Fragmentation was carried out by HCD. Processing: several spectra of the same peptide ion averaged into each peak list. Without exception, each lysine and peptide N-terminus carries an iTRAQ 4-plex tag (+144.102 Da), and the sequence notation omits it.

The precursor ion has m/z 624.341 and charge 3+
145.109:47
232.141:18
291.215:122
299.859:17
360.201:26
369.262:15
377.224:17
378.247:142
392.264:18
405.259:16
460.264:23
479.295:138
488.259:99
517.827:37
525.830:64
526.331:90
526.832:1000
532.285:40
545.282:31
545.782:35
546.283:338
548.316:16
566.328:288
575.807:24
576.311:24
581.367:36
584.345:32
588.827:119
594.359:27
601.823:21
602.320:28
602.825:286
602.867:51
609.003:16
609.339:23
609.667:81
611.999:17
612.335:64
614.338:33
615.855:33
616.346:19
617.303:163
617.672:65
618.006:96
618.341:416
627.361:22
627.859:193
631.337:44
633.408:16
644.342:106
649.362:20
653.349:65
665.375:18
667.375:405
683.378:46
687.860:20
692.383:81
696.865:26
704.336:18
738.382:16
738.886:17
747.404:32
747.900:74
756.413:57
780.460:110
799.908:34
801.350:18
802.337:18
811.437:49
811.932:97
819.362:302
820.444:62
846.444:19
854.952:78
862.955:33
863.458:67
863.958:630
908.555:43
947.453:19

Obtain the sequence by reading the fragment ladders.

The precursor m/z of 624.341 at charge 3+ translates to a neutral mass of 1870.001 Da.

y series, read from the C-terminus, beginning at water plus a proton (19.018):
y1 291.215: +272.197 = K(+144.10)
y2 378.247: +87.032 = S
y3 479.295: +101.048 = T
y4 566.328: +87.033 = S
y5 667.375: +101.047 = T
y6 780.460: +113.085 = L/I
Subtracting the last y ion from MH+: 1090.55 = a gap (residues unknown)

With a proton (1.007) as the starting point, the b ladder from the N-terminus reads:
b1 232.141: +231.134 = S with the terminal +144.10
b2 360.201: +128.060 = Q
b3 488.259: +128.058 = Q
b4 617.303: +129.044 = E
b5 704.336: +87.033 = S
b6 819.362: +115.026 = D

Joining the ladders at b 819.362 and y 780.460: 272.19 = K(+144.10)

The peptide SQQESDKLTSTSK is the match, with a theoretical mass of 1870.001 Da. Caveat: nothing in these steps tells L from I.

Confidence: 0.99
Peak assignments: 291.22 -> y(1); 378.25 -> y(2); 479.30 -> y(3); 566.33 -> y(4); 667.38 -> y(5); 780.46 -> y(6); 526.83 -> y(7)(2+); 584.35 -> y(8)(2+); 627.86 -> y(9)(2+); 692.38 -> y(10)(2+); 756.41 -> y(11)(2+); 820.44 -> y(12)(2+); 232.14 -> b(1); 360.20 -> b(2); 488.26 -> b(3); 617.30 -> b(4); 704.34 -> b(5); 819.36 -> b(6); 546.28 -> b(7)(2+); 602.83 -> b(8)(2+); 653.35 -> b(9)(2+); 696.87 -> b(10)(2+); 548.32 -> y(4)-H2O; 649.36 -> y(5)-H2O; 517.83 -> y(7)-H2O(2+); 683.38 -> y(10)-H2O(2+); 747.90 -> y(11)-NH3(2+); 811.44 -> y(12)-H2O(2+); 811.93 -> y(12)-NH3(2+); 801.35 -> b(6)-H2O; 802.34 -> b(6)-NH3; 644.34 -> b(9)-H2O(2+); 687.86 -> b(10)-H2O(2+); 738.38 -> b(11)-H2O(2+); 460.26 -> a(3); 618.34 -> p-H2O(3+); 145.11 -> cleaved tag; 738.89 -> b(11)-H2O(2+) isotope